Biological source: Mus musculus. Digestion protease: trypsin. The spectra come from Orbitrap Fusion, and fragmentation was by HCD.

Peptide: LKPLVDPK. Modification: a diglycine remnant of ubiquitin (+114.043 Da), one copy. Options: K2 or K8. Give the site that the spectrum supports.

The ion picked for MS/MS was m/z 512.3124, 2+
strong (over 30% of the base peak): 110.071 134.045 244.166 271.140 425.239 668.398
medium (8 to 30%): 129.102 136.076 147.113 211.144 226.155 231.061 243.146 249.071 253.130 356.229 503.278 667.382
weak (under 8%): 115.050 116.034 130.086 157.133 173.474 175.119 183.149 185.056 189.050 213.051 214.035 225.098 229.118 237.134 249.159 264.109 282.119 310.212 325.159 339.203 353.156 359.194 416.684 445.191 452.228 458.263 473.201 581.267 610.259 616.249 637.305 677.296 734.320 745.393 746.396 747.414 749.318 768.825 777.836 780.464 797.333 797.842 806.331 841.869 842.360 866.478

The peptide is LK[+114.0429]PLVDPK, with the modification on K2. Compatible with y2 at 244.166, b2 at 356.229 and y6 at 668.398: K2. Not compatible: K8.

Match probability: 99%
Annotation: 129.102 y1-H2O; 130.086 y1-NH3; 147.113 y1; 226.155 y2-H2O; 244.166 y2; 310.212 internal PLV; 339.203 b2-NH3; 356.229 b2; 359.194 y3; 425.239 internal PLVD; 458.263 y4; 668.398 y6; 780.464 b6